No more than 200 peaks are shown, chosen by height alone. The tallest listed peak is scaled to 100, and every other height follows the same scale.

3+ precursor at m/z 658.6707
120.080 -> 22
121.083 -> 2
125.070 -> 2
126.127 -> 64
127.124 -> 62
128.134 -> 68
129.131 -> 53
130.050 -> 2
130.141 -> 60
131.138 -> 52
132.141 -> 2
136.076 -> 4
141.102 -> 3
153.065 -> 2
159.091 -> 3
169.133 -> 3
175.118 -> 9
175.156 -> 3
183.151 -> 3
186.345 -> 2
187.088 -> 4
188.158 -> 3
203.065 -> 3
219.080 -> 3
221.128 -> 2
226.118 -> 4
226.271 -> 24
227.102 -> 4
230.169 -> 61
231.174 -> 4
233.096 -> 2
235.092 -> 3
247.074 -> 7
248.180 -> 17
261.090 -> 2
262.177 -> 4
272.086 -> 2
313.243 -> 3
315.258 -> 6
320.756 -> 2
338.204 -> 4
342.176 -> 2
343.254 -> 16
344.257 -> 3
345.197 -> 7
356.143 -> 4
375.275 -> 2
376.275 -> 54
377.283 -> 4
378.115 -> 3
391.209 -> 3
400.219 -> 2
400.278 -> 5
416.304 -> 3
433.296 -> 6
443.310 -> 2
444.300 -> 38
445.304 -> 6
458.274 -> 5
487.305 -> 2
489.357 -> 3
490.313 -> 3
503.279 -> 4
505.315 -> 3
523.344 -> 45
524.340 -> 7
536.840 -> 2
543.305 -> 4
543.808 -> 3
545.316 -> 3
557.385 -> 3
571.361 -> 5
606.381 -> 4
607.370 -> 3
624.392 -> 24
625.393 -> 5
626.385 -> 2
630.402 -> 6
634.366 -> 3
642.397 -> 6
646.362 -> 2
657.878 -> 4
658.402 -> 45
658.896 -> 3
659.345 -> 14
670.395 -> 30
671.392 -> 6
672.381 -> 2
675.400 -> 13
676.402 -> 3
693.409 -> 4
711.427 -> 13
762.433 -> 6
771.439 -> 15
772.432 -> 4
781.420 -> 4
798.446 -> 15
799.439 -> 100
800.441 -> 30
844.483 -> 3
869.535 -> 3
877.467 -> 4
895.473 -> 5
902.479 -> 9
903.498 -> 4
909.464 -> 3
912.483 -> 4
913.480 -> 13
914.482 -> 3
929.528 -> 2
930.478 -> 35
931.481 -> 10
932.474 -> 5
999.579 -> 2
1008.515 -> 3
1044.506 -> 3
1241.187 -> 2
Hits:
  (tmt)-LTPEEMMDSSTFK(tmt)	firm
Chemical formula: C80[13C]8H142N16[15N]2O28S2
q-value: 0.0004
Source protein: Nipped-B-like protein (NIPBL, Q6KC79)
Species: Homo sapiens
Measured neutral mass: 1972.990 Da
Order taken from the database: P3-E4
Annotation: 376.28: y1 | 523.34: y2 | 262.18: y2^2 | 624.39: y3 | 711.43: y4 | 798.45: y5 | 913.48: y6 | 343.25: b1 | 444.30: b2 | 670.40: b4 | 799.44: b5 | 930.48: b6 | 606.38: y3-H2O | 607.37: y3-NH3 | 693.41: y4-H2O | 895.47: y6-H2O | 781.42: b5-H2O | 315.26: a1 | 416.30: a2 | 642.40: a4 | 771.44: a5 | 902.48: a6 | 203.07: internal-DS | 219.08: internal-MD-CO | 227.10: internal-PE | 233.10: internal-EM-CO | 247.07: internal-MD | 261.09: internal-EM | 356.14: internal-PEE | 378.12: internal-MMD | 120.08: imm F | 230.17: tag ion | 126.13: reporter | 127.12: reporter | 128.13: reporter | 129.13: reporter | 130.14: reporter | 131.14: reporter | 121.08: imm F+i | 132.14: reporter+i | 231.17: tag ion+i | 344.26: b1+i | 445.30: b2+i | 625.39: y3+i | 671.39: b4+i | 800.44: b5+i | 914.48: y6+i | 931.48: b6+i

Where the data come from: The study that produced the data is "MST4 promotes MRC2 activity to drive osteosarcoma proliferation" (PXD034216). The specimen is from Homo sapiens. Recorded for this sample: strain: SaOS-2; material: osteosarcoma cells; tmt mix: MST4 overexpression and empty vector control, three replicates each. Proteins were digested with trypsin. The fragmentation method was HCD, and the measurements were made on Orbitrap Fusion.